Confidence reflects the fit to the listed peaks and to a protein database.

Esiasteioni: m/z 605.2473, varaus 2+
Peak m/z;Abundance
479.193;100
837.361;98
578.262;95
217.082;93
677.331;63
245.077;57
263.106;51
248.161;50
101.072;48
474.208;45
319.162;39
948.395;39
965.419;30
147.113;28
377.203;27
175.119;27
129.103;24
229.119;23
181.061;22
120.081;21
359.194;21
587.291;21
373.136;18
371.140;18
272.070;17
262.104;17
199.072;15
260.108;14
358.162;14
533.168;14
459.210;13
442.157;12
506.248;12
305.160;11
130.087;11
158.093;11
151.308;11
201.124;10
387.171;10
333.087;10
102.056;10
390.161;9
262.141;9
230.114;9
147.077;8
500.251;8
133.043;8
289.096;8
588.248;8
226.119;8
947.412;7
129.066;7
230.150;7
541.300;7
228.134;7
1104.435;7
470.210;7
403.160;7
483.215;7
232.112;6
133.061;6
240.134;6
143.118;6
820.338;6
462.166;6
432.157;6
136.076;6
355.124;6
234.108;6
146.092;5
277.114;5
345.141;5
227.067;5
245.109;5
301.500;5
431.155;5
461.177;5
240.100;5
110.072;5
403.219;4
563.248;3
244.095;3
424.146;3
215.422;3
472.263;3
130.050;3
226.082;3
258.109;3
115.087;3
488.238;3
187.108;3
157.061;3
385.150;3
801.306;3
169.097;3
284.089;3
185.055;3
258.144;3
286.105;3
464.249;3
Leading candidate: DEQC[Carbamidomethyl]VVC[Carbamidomethyl]GDK
Match probability: 0.99
Also possible: none close
Precursor error: -0.1 ppm
Intensity explained: 59%
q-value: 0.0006
Neutral mass: 1208.480 Da
Explained peaks: 101.072: Q immonium, 102.056: E immonium, 129.103: y1-H2O, 130.087: y1-NH3, 133.043: C(cam) immonium, 147.113: y1, 217.082: a2, 227.067: b2-H2O, 230.114: EQ-CO internal, 232.112: C[Carbamidomethyl]V-CO internal, 240.100: EQ-H2O internal, 245.077: b2, 258.109: EQ internal, 260.108: C[Carbamidomethyl]V internal, 262.141: y2, 289.096: QC[Carbamidomethyl] internal, 319.162: y3, 333.087: C[Carbamidomethyl]GD internal, 345.141: a3, 355.124: b3-H2O, 373.136: b3, 432.157: VC[Carbamidomethyl]GD internal, 462.166: y4-NH3, 474.208: y8-H2O²⁺, 479.193: y4, 483.215: y8²⁺, 533.168: b4, 578.262: y5, 677.331: y6, 820.338: y7-NH3, 837.361: y7, 947.412: y8-H2O, 948.395: y8-NH3, 965.419: y8

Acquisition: Experimental condition: organism: Gallus gallus; fraction: high-pH fraction 7. Protease: trypsin. Instrument: Q Exactive; fragmentation: HCD.